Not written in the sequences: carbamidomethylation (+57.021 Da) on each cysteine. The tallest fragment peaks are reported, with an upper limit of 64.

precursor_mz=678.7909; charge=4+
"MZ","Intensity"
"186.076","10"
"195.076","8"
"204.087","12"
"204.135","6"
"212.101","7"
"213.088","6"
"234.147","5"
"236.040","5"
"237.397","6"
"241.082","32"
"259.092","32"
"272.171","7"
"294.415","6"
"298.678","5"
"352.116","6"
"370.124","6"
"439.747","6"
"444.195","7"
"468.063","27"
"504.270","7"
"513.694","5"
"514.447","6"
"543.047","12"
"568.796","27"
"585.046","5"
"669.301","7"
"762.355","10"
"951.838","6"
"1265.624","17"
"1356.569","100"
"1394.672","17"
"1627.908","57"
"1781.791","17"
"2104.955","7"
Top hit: EEEEEEGVEEEEEEEGGAVGPHKR (probable)
Mods: none
Mass error: +1.0 ppm
Intensity explained: 54%
Cleavages seen: 8 of 23
Protein match: Pro-thyrotropin-releasing hormone (TRH, P20396)
Organism: Homo sapiens
Fragment matches: 1356.57 p++ | 241.08 b2-H2O | 259.09 b2 | 568.80 y11++ | 1781.79 y16 | 1265.62 y12 | 1394.67 y13 | 762.36 y14++ | 504.27 y10++ | 370.12 b3-H2O | 439.75 y9++

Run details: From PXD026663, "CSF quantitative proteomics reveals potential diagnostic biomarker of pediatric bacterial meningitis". The sample was sourced from Homo sapiens. CSF 50 ul, RapigestSF denaturation, DTT reduction, IAM alkylation, overnight trypsin digestion, desalting; nanoLC (EASY-nLC 1000) Q Exactive Plus, 120 min gradient, DDA HCD. Recorded for this sample: material: cerebrospinal fluid. Enzymatic digestion was performed using trypsin. Fragments with a clear isotope pattern were recalculated as singly charged ions.